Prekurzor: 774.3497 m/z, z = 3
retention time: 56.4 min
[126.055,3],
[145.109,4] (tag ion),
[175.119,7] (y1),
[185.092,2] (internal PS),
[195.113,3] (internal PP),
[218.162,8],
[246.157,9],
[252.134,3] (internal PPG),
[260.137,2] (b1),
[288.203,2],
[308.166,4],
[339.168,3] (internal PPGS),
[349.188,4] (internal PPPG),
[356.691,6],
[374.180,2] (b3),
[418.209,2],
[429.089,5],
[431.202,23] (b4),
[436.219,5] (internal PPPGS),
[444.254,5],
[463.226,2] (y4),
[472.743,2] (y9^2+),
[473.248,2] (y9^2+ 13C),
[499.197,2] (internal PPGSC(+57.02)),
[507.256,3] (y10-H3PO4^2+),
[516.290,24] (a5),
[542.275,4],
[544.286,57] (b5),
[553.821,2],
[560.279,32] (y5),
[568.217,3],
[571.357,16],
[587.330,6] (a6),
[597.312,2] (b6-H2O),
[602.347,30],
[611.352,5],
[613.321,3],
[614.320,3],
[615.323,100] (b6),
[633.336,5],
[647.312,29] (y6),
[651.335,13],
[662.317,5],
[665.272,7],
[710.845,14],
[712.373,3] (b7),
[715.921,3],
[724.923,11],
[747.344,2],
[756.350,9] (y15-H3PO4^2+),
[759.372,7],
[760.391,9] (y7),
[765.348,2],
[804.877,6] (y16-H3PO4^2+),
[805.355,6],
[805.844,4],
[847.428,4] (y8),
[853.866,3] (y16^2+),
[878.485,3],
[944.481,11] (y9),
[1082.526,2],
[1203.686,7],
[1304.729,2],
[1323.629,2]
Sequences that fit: {"(+144.10)-DGGGLAPPPGSC(+57.02)S(+79.97)PSLSPSSNR": 0.90, "(+144.10)-DGGGLAPPPGS(+79.97)C(+57.02)SPSLSPSSNR": 0.10}
The site of the modification is ambiguous.
Monoisotopic mass: 2320.0277 Da | Precursor error: -0.2 ppm | Protein's organism: Homo sapiens | Measured neutral mass: 2320.027 Da

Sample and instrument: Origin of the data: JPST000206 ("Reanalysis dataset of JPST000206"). Origin (species): Homo sapiens. Conditions of this sample: strain: HCT116; material: cells; extract: IMAC phosphopeptide enrichment; itraq mix: metastatic clone (116, 117) and non-metastatic parent clone (114, 115). Digested with trypsin. Note that the instrument was LTQ Orbitrap Velos.